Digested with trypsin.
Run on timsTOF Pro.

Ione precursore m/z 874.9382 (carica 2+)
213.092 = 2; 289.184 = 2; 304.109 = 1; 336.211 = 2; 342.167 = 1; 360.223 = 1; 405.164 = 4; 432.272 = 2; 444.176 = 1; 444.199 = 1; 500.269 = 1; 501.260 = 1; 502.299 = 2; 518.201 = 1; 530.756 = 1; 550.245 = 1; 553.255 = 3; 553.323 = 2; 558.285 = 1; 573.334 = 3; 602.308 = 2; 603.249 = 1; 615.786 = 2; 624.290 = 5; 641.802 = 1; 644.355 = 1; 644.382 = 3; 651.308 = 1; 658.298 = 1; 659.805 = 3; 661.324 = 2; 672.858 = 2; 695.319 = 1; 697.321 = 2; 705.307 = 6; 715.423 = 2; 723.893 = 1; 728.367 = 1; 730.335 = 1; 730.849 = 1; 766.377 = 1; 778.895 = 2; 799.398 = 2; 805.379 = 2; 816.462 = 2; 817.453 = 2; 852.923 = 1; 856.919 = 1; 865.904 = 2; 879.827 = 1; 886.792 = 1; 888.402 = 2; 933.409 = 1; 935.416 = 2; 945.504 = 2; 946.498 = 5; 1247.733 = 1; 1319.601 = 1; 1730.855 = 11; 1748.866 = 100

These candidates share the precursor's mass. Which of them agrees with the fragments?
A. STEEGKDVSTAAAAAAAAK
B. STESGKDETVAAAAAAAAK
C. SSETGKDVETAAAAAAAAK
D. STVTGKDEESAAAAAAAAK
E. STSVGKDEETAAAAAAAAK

Candidate C. b and y ions matched: 14 for A, 16 for B, 20 for C, 12 for D and 15 for E.

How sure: 99%
Fragment ions: 289.18 (y3); 304.11 (b3); 360.22 (y4); 405.16 (b4); 444.18 (b5-H2O); 502.30 (y6); 553.26 (b11^2); 573.33 (y7); 615.79 (b13-NH3^2); 624.29 (b13^2); 644.36 (y14^2); 644.38 (y8); 651.31 (b14-NH3^2); 659.81 (b14^2); 672.86 (y15^2); 695.32 (b15^2); 705.31 (b7); 715.42 (y9); 730.85 (b16^2); 766.38 (b17^2); 778.90 (y17-H2O^2); 816.46 (y10); 933.41 (b9); 945.50 (y11); 1748.87 (parent)